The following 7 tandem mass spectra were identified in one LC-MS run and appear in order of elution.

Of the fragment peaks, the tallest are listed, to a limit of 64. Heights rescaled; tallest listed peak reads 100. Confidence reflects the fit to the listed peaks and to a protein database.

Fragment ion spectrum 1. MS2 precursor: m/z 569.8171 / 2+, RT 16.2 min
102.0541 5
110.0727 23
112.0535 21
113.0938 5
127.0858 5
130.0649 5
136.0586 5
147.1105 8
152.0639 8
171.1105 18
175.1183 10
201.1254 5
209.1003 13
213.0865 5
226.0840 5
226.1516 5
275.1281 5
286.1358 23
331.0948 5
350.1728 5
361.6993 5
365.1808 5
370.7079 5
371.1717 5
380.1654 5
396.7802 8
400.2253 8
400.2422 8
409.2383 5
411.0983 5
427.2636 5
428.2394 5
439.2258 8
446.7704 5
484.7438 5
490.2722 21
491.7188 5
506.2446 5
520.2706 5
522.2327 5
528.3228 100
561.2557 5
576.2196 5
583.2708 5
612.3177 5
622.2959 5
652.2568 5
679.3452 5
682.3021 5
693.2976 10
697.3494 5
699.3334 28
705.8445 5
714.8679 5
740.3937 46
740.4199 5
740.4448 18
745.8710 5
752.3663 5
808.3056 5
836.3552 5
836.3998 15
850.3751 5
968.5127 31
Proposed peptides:
#1 VADLPDPQRK | 99%
Precursor mass error: +4.8 ppm
Intensity explained: 39%
Observed mass: 1137.620 Da
Identified fragments: y4 (528.3228), y6 (740.3937), y8 (968.5127), b3 (286.1358), b2 (171.1105), b8 (836.3998), y1 (147.1105), y6-H2O++ (361.6993), y6++ (370.7079), y9++ (520.2706)

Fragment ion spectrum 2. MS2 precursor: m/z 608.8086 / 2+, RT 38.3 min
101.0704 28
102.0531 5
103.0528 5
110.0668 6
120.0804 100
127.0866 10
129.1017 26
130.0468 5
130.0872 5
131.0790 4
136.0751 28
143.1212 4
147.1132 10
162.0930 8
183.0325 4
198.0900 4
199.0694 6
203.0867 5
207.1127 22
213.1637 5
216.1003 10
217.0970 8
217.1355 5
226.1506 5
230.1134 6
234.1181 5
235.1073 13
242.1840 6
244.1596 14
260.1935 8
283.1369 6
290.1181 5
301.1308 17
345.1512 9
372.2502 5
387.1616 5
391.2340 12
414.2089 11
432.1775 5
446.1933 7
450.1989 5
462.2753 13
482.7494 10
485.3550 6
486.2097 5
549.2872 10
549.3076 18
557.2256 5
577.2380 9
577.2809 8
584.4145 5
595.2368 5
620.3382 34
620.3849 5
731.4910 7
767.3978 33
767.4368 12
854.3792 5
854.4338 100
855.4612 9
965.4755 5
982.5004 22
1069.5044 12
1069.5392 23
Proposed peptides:
#1 FSQSFASAMIK | 99%
Precursor mass error: +5.6 ppm
Intensity explained: 64%
Observed mass: 1215.603 Da
Identified fragments: immonium F (120.0804), y8 (854.4338), y6 (620.3382), y7 (767.3978), immonium Q (101.0704), y1-H2O (129.1017), y10 (1069.5392), a2 (207.1127), y9 (982.5004), y5 (549.3076), b2 (235.1073), y4 (462.2753), y3 (391.2340), y1 (147.1132), y9-H2O++ (482.7494), b3-H2O (345.1512), b2-H2O (217.0970), y2 (260.1935), internal ASA (230.1134), y2-H2O (242.1840), y1-NH3 (130.0872), internal SAM (290.1181), b4 (450.1989), y9-NH3 (965.4755)

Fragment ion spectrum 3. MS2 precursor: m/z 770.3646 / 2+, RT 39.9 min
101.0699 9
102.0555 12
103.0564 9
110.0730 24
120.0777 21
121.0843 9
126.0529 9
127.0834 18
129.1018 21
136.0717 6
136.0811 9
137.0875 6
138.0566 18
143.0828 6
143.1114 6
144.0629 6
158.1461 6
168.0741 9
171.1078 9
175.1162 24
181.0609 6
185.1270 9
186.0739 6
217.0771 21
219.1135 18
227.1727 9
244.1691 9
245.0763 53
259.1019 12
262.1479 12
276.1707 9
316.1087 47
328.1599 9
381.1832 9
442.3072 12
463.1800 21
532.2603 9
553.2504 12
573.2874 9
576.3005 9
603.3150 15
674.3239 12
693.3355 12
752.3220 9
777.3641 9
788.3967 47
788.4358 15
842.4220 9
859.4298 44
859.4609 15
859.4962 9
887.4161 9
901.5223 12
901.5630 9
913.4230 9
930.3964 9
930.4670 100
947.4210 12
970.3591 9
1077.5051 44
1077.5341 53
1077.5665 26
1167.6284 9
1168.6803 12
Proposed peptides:
#1 DEAFFAANAAAQASR | 99%
Precursor mass error: +2.1 ppm
Intensity explained: 49%
Observed mass: 1538.715 Da
Identified fragments: y10 (930.4670), b2 (245.0763), y11 (1077.5341), b3 (316.1087), y8 (788.3967), y9 (859.4298), y1 (175.1162), immonium F (120.0777), a2 (217.0771), b4 (463.1800), y6 (603.3150), immonium E (102.0555), y2 (262.1479), immonium Q (101.0699), internal AANA (328.1599), b7 (752.3220), y9-NH3 (842.4220), y10-NH3 (913.4230)

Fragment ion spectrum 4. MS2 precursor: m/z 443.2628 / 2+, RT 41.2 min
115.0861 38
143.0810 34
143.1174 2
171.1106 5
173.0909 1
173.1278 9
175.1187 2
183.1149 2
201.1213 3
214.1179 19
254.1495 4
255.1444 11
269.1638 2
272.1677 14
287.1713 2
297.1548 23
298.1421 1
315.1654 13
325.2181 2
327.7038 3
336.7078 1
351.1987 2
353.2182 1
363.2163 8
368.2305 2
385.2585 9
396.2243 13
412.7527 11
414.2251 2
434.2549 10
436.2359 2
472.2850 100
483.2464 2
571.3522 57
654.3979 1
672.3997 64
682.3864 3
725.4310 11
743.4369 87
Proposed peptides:
#1 VSQVSLPR | 99%
Precursor mass error: +3.5 ppm
Intensity explained: 47%
Observed mass: 884.511 Da
Identified fragments: y4 (472.2850), y5 (571.3522), b3-H2O (297.1548), y2 (272.1677), b4-H2O (396.2243), b3 (315.1654), y2-NH3 (255.1444), precursor-H2O++ (434.2549), y3 (385.2585), internal SL-CO (173.1278), internal SL (201.1213), y6-NH3 (682.3864), a3 (287.1713), y1 (175.1187), y3-NH3 (368.2305), b3-NH3 (298.1421)

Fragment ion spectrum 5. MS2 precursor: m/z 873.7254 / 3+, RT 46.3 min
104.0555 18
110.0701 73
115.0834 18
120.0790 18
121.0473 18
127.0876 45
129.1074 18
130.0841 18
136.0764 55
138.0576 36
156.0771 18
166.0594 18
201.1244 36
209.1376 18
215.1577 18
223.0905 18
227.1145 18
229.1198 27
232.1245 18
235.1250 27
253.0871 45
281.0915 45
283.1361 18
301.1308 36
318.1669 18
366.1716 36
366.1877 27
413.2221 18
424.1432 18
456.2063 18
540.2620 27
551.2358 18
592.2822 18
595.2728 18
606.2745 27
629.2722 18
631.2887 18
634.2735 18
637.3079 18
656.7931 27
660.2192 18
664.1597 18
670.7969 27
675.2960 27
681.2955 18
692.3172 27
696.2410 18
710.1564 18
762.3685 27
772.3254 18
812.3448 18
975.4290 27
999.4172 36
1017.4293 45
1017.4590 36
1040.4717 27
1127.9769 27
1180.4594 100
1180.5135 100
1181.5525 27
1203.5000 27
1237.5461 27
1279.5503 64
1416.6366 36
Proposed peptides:
#1 LDHPADLYDYHVYTSSSDMFSR | 90%
Precursor mass error: +6.1 ppm
Intensity explained: 38%
Observed mass: 2618.154 Da
Identified fragments: y10 (1180.5135), immonium H (110.0701), y11 (1279.5503), immonium Y (136.0764), y9 (1017.4293), a2 (201.1244), b3 (366.1716), y9-H2O (999.4172), y12 (1416.6366), b2 (229.1198), y4 (540.2620), b11++ (670.7969), internal PADLYD (675.2960), b7 (762.3685), b9 (1040.4717), immonium M (104.0555), immonium F (120.0790), b6-H2O (631.2887)

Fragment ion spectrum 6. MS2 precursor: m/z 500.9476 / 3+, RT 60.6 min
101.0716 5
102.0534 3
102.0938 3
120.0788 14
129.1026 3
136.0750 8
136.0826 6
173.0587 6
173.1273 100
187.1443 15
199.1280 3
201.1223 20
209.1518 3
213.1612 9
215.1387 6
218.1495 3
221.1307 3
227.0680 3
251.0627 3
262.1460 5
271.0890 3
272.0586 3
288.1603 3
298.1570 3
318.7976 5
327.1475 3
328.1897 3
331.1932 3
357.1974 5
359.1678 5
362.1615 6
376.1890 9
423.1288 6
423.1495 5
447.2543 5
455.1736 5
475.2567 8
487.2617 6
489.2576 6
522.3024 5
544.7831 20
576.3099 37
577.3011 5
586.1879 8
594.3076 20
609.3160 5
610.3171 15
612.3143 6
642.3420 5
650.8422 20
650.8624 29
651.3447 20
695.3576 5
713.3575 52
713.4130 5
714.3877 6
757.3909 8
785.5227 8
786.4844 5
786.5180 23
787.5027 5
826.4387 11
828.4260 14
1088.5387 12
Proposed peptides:
#1 SIIVDFIHSLNSR | 99%
Precursor mass error: +7.5 ppm
Intensity explained: 53%
Observed mass: 1499.821 Da
Identified fragments: a2 (173.1273), y6 (713.3575), y5 (576.3099), y11++ (650.8624), b2 (201.1223), y9++ (544.7831), y10++ (594.3076), immonium F (120.0788), y9 (1088.5387), y7 (826.4387), y3 (376.1890), y8++ (487.2617), y2 (262.1460), y3-NH3 (359.1678), y11-NH3++ (642.3420), y6-H2O (695.3576)

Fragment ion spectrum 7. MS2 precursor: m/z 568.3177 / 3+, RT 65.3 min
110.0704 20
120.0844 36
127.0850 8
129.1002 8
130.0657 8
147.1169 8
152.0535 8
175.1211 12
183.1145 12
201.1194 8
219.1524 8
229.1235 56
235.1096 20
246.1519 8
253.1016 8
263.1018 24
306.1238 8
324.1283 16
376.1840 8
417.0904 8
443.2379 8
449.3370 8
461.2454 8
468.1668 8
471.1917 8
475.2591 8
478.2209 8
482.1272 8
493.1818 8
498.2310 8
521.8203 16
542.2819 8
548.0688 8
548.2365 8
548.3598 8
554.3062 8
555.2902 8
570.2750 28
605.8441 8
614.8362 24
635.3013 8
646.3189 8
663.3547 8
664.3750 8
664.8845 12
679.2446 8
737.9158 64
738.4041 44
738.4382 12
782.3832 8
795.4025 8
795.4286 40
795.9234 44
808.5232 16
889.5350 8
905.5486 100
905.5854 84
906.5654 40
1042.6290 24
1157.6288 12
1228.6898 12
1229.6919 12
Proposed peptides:
#1 IDFVADHPFLFLIR | 99%
Precursor mass error: +4.1 ppm
Intensity explained: 41%
Observed mass: 1701.931 Da
Identified fragments: y7 (905.5486), y12++ (737.9158), y13++ iso1 (795.9234), y13++ (795.4286), y10++ (614.8362), y8 (1042.6290), immonium H (110.0704), y8++ (521.8203), y6 (808.5232), y1 (175.1211), y9 (1157.6288), y10 (1228.6898), y10 iso1 (1229.6919), a2 (201.1194), b3 (376.1840), b4 (475.2591), y4 (548.3598), y10-H2O++ (605.8441), y11++ (664.3750)

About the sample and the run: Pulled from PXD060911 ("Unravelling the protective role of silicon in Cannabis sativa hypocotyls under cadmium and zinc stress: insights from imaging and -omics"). Origin (species): Cannabis sativa. About 50 mg hypocotyl lysed (PreOmics iST), homogenized, sequentially extracted into 3 cell wall protein fractions, Bradford quantified, 50 µg digested (iST); nanoLC (Eksigent NanoLC-425) coupled to TripleTOF 6600+. Sample details: material: hypocotyl; treatment: cadmium + silicon. Peptides were produced with trypsin as the protease. Recorded with CID fragmentation (instrument: TripleTOF 6600).